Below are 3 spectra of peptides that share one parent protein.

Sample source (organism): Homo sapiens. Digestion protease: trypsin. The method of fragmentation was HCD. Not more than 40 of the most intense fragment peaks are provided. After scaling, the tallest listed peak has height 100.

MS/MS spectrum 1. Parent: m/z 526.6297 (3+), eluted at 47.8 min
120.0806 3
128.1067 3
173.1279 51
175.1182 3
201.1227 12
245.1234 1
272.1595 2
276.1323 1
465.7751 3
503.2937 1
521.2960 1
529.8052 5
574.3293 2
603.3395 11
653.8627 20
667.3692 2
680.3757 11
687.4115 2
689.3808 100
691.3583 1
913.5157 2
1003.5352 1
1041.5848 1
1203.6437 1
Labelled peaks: 120.0806 is imm F, 173.1279 is a2, 175.1182 is y1, 201.1227 is b2, 245.1234 is y2-17, 272.1595 is b3, 276.1323 is internal FQ, 465.7751 is y8^2+, 503.2937 is y4, 521.2960 is y9-17^2+, 529.8052 is y9^2+, 574.3293 is y5, 603.3395 is y10^2+, 653.8627 is y11^2+, 680.3757 is y12-18^2+, 687.4115 is y6, 689.3808 is y12^2+, 913.5157 is y8-17, 1041.5848 is y9-17, 1203.6437 is b11
Top hit: SIATFQSRLAQISR - 99%

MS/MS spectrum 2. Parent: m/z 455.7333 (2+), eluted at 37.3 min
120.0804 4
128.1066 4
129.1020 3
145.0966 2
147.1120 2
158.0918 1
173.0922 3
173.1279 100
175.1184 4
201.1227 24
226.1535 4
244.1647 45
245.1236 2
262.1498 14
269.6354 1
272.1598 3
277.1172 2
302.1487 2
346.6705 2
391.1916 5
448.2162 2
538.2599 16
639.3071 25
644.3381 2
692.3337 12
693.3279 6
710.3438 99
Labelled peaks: 120.0804 is imm F, 145.0966 is internal AT-28, 158.0918 is y1-17, 173.0922 is internal AT, 173.1279 is a2, 175.1184 is y1, 201.1227 is b2, 244.1647 is a3, 245.1236 is y2-17, 262.1498 is y2, 269.6354 is y4^2+, 272.1598 is b3, 277.1172 is internal FQ(deam), 346.6705 is y6-18^2+, 391.1916 is y3, 538.2599 is y4, 639.3071 is y5, 692.3337 is y6-18, 710.3438 is y6
Top hit: SIATFQ(deam)SR - 99%

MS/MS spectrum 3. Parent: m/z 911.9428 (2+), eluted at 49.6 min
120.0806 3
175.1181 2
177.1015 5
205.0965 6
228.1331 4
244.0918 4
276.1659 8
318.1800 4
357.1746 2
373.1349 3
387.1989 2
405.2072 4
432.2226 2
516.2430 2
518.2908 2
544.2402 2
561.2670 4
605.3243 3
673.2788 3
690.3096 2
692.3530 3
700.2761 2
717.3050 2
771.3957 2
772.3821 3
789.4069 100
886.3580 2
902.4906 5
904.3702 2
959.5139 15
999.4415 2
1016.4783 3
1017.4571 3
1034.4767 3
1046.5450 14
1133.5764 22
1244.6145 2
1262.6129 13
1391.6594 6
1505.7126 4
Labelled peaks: 120.0806 is imm F, 175.1181 is y1, 177.1015 is a2, 205.0965 is b2, 228.1331 is internal LN, 244.0918 is internal NQ(deam), 276.1659 is y2, 318.1800 is b3, 357.1746 is internal LNQ(deam), 373.1349 is internal NQ(deam)E, 387.1989 is y3-18, 405.2072 is y3, 432.2226 is b4, 518.2908 is y4, 544.2402 is b5-17, 561.2670 is b5, 605.3243 is y5, 673.2788 is b6-17, 690.3096 is b6, 692.3530 is y6, 771.3957 is y7-18, 772.3821 is y7-17, 789.4069 is y7, 902.4906 is y8, 904.3702 is b9-17, 959.5139 is y9, 1017.4571 is b10-17, 1034.4767 is b10, 1046.5450 is y10, 1133.5764 is y11, 1244.6145 is y12-18, 1262.6129 is y12, 1391.6594 is y13, 1505.7126 is y14
Top hit: GFLNQ(deam)ESSGIPSSLETR - 99%

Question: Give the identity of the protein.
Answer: Polyunsaturated fatty acid lipoxygenase ALOX15B (ALOX15B, O15296).

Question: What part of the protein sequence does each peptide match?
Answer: GFLNQESSGIPSSLETR (519-535), SIATFQSR (636-643), SIATFQSRLAQISR (636-649).

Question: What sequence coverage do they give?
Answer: Of the 676 residues in the protein, the peptides cover 31, or 5%.